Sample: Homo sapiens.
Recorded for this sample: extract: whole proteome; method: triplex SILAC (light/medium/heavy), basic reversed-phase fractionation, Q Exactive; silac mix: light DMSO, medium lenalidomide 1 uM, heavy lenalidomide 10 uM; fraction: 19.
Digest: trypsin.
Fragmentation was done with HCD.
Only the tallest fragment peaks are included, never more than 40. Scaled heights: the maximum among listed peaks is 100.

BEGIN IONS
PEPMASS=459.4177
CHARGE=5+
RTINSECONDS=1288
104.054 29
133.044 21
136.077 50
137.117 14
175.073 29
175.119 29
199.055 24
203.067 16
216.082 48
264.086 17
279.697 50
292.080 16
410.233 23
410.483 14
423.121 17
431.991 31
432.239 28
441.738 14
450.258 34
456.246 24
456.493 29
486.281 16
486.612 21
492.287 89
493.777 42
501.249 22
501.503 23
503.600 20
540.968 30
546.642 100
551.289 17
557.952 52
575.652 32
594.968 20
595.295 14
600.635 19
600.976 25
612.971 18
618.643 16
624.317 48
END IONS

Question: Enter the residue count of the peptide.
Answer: Residue count: 18.

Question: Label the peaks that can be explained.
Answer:
| m/z | ion |
|---|---|
| 175.119 | y1 |
| 279.697 | y4²⁺ |
| 450.258 | y7²⁺ |
| 493.777 | y8²⁺ |
| 551.289 | y9²⁺ |
| 503.600 | y12³⁺ |
| 557.952 | y13³⁺ |
| 600.635 | y14³⁺ |
| 624.317 | y15³⁺ |
| 292.080 | b2 |
| 423.121 | b3 |
| 133.044 | a1 |
| 264.086 | a2 |
| 175.073 | int(DS-CO) |
| 203.067 | int(DS) |
| 104.054 | imm(M) |
| 136.077 | imm(Y) |

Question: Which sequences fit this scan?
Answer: C[Carbamidomethyl]MMAQYNRHDSPEDVKRR
Confidence: 99%
Alternative assignments: nothing close

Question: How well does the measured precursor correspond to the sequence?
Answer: m/z (calc) = 459.4135; error = +9.2 ppm.

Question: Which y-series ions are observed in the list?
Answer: y1, y4, y7, y8, y9, y12, y13, y14 and y15.

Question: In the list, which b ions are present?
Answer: b2 and b3.

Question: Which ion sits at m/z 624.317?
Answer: The ion y15³⁺ gives the peak at m/z 624.317; it corresponds to the last 15 residues (AQYNRHDSPEDVKRR), charge 3+.